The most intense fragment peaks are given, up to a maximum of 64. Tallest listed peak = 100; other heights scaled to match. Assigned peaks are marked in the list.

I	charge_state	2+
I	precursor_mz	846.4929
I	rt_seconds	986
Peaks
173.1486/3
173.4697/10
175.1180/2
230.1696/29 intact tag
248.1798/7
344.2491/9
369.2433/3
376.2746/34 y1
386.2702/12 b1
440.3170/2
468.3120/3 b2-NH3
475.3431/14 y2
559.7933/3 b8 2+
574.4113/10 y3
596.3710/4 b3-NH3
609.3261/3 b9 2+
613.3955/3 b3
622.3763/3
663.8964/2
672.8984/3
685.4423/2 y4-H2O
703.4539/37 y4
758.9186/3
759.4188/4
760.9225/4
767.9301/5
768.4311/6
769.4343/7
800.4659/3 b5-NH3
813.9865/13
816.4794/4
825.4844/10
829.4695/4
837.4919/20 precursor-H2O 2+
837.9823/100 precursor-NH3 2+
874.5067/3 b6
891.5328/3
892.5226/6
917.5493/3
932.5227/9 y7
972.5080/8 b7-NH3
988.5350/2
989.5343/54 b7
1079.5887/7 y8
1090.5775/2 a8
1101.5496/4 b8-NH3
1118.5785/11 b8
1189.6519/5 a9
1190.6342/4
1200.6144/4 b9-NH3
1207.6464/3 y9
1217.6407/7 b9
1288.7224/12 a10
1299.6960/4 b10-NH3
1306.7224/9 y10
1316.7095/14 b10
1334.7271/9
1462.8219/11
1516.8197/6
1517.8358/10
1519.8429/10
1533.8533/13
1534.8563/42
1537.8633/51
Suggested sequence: (+229.16)-RVQFGGDEVVK(+229.16)
Estimated probability: 0.99
Close rivals: none found
Modified residues: a TMT 6/10/11-plex tag on the N-terminus and a TMT 6/10/11-plex tag on K11
Calculated mass: 1690.9772 Da
Precursor error: -3.5 ppm
Intensity explained: 61%
Cleavages seen: 9 of 10
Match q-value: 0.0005

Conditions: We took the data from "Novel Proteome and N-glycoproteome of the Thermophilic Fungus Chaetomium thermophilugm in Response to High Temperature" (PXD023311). The sample originates from Thermochaetoides thermophila. enzyme=trypsin. Instrument and fragmentation method: Q Exactive Plus, HCD.